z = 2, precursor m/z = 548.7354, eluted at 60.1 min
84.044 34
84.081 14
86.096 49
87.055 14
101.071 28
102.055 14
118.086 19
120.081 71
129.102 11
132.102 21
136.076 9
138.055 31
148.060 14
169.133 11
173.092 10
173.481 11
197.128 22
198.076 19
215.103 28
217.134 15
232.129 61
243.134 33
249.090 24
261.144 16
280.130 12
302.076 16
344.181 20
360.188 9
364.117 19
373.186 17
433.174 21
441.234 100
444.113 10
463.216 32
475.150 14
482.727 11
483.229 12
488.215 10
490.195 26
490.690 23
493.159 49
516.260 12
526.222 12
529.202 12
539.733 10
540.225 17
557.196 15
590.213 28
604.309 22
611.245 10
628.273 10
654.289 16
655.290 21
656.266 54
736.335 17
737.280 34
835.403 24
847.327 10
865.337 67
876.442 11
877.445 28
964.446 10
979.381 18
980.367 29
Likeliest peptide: M[+15.9949]TDEPFQNV (99%)
PTMs: oxidation on M1 | Molecular formula: C46H69N11O18S | Bond coverage: 7 of 8 | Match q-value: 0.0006 | Species: Homo sapiens
Ion assignments: 84.044 = Imm-E-H2O; 87.055 = Imm-N; 101.071 = Imm-Q; 102.055 = Imm-E; 118.086 = y1; 120.081 = Imm-F; 215.103 = y2-NH3; 232.129 = y2; 249.090 = b2; 360.188 = y3; 364.117 = b3; 373.186 = PFQ internal; 475.150 = b4-H2O; 493.159 = b4; 539.733 = parent-H2O++; 540.225 = parent-NH3++; 590.213 = b5; 604.309 = y5; 737.280 = b6; 847.327 = b7-H2O; 865.337 = b7; 979.381 = b8

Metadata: The sample derives from Homo sapiens. Sample details: run type: fraction series; strain: SK-N-MC expressing HLA-A*02:01; material: cells; health: Ewing sarcoma; treatment: interferon gamma; dose: 100 IU/mL; time: 24 h; extract: HLA class I peptides (bb7.2 immunoprecipitation); fraction: 8. Digestion enzyme: none used. The instrument in this experiment was Orbitrap Fusion; ions were fragmented by HCD.